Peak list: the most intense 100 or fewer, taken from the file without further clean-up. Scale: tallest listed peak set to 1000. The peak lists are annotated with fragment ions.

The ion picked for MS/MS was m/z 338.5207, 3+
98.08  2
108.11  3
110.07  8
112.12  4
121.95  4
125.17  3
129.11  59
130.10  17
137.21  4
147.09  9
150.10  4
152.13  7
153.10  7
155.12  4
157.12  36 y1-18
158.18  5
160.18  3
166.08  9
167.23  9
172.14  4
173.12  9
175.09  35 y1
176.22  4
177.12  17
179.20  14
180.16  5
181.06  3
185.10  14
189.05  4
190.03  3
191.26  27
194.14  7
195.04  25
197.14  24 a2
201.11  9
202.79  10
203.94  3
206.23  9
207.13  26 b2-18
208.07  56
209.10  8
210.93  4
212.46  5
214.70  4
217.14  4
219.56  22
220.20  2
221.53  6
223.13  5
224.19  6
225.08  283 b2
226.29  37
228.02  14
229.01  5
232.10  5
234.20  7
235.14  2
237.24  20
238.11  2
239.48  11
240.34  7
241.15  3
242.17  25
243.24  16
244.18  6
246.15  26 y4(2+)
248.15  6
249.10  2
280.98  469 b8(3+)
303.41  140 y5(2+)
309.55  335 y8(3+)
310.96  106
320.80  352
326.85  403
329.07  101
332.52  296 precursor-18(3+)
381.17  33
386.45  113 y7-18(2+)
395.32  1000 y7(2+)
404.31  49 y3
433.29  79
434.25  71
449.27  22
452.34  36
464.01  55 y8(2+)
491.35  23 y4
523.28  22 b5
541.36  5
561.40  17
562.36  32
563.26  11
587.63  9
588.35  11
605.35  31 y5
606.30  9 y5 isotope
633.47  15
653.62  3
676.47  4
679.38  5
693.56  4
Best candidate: SHALNSTKR
Certainty: very strong
Modified residues: none
Formula: C41H72N16O14
Theoretical neutral mass: 1012.5414 Da
Intensity explained: 61%
Cleavages seen: 6 of 8
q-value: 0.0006
Protein match: Large ribosomal subunit protein bL28 (rpmB, A6QGC4)
Species: Staphylococcus aureus
Observed mass: 1012.540 Da
Stretches of unproven order: A3-L4, T7-K8

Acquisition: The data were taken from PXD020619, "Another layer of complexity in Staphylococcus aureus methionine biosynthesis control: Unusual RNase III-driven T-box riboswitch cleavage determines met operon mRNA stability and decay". The sample is from Staphylococcus aureus subsp. aureus str. Newman. Experimental condition: strain: Newman; material: cells; medium: chemically defined medium without methionine; treatment: methionine addition after methionine deprivation; dose: 10 mM methionine. Proteins were subjected to digestion with trypsin. Expect fragment mass errors of up to 0.5 m/z.